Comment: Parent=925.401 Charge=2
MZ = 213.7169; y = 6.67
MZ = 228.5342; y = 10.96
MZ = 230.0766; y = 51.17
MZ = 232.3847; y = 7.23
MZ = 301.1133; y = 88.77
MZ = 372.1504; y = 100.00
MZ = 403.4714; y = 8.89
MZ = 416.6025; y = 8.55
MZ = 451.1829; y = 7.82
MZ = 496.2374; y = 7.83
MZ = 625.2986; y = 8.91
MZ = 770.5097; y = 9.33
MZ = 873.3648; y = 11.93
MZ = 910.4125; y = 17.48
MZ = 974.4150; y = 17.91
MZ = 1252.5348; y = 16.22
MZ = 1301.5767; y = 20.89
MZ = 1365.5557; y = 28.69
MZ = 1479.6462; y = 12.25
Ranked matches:
  NDAAINNYTTM[Oxidation]ESM[Dioxidation]VK, 0.85
  none of these, 0.15
Modifications: oxidation on M11 and dioxidation on M14
Theoretical neutral mass: 1848.7870 Da
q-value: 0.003
Protein match: Dipeptidyl-peptidase (Fjoh_0416, A5FMW8)
Organism: Flavobacterium johnsoniae
Precursor neutral mass: 1848.787 Da
Order not shown by the fragments: N1-D2, N6-Y8, T10-E12, S13-K16
Ion assignments: 496.2374 is y4; 873.3648 is y7; 974.4150 is y8; 1365.5557 is y11; 230.0766 is b2; 301.1133 is b3; 372.1504 is b4; 910.4125 is y8-CH4SO

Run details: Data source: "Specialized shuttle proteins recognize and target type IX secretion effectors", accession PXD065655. Organism: Flavobacterium johnsoniae. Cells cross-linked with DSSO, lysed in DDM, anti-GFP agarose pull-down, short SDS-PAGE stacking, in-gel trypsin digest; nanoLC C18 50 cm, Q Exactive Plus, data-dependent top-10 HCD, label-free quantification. Protein cleavage by trypsin. Data were collected on Q Exactive Plus. Note that fragments of known charge are reported as if singly charged.